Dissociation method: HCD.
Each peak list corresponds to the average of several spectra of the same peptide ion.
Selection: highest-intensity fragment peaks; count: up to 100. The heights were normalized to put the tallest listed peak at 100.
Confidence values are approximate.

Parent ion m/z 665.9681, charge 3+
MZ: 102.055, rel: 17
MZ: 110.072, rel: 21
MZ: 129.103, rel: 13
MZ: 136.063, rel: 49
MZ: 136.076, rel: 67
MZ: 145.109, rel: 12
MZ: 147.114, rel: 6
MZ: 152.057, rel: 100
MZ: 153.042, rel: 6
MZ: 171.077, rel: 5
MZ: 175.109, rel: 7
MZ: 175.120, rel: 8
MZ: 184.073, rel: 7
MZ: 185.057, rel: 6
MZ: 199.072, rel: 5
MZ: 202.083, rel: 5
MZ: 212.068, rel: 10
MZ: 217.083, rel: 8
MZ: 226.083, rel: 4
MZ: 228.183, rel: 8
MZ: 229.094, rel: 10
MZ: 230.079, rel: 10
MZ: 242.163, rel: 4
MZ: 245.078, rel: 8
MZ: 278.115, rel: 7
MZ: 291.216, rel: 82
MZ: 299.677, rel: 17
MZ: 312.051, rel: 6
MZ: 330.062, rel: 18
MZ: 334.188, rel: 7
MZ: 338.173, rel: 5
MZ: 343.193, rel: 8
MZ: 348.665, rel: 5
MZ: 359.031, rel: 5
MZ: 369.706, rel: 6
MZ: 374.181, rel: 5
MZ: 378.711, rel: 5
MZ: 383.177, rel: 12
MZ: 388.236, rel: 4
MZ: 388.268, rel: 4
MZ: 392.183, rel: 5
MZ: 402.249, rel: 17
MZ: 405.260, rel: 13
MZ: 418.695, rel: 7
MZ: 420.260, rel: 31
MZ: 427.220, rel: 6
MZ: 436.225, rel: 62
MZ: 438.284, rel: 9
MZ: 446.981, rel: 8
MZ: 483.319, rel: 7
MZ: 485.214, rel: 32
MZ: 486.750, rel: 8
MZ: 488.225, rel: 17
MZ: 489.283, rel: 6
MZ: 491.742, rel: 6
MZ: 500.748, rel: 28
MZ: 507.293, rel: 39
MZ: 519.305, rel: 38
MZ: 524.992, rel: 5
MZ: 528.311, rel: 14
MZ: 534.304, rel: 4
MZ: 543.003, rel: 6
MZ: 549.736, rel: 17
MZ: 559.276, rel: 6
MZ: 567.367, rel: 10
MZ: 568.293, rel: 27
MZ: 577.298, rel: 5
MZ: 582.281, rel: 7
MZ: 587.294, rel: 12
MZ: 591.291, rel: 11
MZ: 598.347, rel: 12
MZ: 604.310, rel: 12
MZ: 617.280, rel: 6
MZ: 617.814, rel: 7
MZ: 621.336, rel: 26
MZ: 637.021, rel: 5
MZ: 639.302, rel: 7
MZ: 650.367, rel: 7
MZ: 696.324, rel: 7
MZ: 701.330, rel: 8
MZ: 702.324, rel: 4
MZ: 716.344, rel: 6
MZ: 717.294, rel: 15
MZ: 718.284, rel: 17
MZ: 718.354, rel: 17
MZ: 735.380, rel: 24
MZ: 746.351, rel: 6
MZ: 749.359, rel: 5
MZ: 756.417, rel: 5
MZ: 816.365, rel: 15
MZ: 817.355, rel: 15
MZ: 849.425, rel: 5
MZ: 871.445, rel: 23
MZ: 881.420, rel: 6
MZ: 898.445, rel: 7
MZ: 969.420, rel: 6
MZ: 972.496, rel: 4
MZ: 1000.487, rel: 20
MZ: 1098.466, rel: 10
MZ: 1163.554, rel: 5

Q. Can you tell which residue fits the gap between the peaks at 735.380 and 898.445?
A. The observed gap, 163.065, agrees with the residue mass of tyrosine (Y), 163.063.

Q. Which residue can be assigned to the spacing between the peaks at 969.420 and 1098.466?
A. A residue mass of 129.043, that of glutamate (E), matches the observed gap of 129.046.

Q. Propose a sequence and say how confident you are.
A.
1) (+144.10)-RIS(+79.97)DSADEYNNSEK(+144.10) (high, 99%)

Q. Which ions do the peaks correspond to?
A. 291.216 = y1, 136.076 = Y immonium, 436.225 = b7-98^2+, 507.293 = y3, 485.214 = b7^2+, 420.260 = y2, 500.748 = b8-98^2+, 621.336 = y4, 735.380 = y5, 871.445 = b7-98, 1000.487 = b8-98, 102.055 = E immonium, 549.736 = b8^2+, 299.677 = b4-98^2+, 718.354 = y5-17, 402.249 = y2-18, 383.177 = b5-18^2+, 604.310 = y4-17, 598.347 = b4-98, 145.109 = intact tag, 229.094 = internal NN, 1098.466 = b8, 245.078 = internal DE, 217.083 = internal SE, 343.193 = b5-98^2+, 184.073 = internal NS-18, 696.324 = b4, 582.281 = b9-98^2+, 639.302 = b10-98^2+, 483.319 = b3-98, 278.115 = internal YN, 418.695 = b6-18^2+, 898.445 = y6, 881.420 = y6-17, 969.420 = b7, 489.283 = y3-18, 348.665 = b4^2+, 199.072 = internal SE-18, 756.417 = b6-98, 378.711 = b6-98^2+, 392.183 = b5^2+, 1163.554 = b9-98, 202.083 = internal NS, 242.163 = b3-98^2+